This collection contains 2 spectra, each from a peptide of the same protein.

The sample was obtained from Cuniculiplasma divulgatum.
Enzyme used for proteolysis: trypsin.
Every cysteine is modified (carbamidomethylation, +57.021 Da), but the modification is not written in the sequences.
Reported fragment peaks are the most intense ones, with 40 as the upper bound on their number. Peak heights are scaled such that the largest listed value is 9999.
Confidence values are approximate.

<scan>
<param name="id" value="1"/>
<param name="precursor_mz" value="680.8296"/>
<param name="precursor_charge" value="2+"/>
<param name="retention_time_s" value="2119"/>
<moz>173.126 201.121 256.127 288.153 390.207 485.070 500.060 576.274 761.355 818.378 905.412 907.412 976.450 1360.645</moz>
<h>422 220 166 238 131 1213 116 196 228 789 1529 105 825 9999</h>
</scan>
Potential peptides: {"SISPASGGQGESQR": "99%"}
Explained peaks: {"a(2)": 173.126, "b(2)": 201.121, "internal SPA": 256.127, "b(3)": 288.153, "y(3)": 390.207, "y(5)": 576.274, "y(7)": 761.355, "y(8)": 818.378, "y(9)": 905.412, "y(10)": 976.450, "parent": 1360.645}

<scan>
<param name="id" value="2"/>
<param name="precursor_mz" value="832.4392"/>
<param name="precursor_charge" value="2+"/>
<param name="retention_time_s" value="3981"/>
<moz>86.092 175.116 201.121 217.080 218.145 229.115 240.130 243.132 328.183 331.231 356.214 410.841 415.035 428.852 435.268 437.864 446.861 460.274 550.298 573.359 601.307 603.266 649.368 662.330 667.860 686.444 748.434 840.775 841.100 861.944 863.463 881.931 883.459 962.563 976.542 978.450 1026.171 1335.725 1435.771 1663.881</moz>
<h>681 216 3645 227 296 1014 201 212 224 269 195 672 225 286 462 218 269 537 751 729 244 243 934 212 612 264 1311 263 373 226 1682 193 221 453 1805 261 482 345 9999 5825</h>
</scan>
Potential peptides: {"DITDEKEFIIELAK": "99%"}
Explained peaks: {"a(2)": 201.121, "internal TD": 217.080, "b(2)": 229.115, "internal IE": 243.132, "y(3)": 331.231, "internal IIE": 356.214, "y(4)": 460.274, "y(5)": 573.359, "y(11)²⁺": 667.860, "y(6)": 686.444, "y(8)": 962.563, "b(8)": 978.450, "y(12)": 1435.771, "parent": 1663.881}

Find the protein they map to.
Succinyl-diaminopimelate desuccinylase (CPM_0812, A0A1N5U5H6).

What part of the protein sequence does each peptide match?
DITDEKEFIIELAK (5-18), SISPASGGQGESQR (25-38).

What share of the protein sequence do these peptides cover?
Out of 398 residues, 28; that is 7%.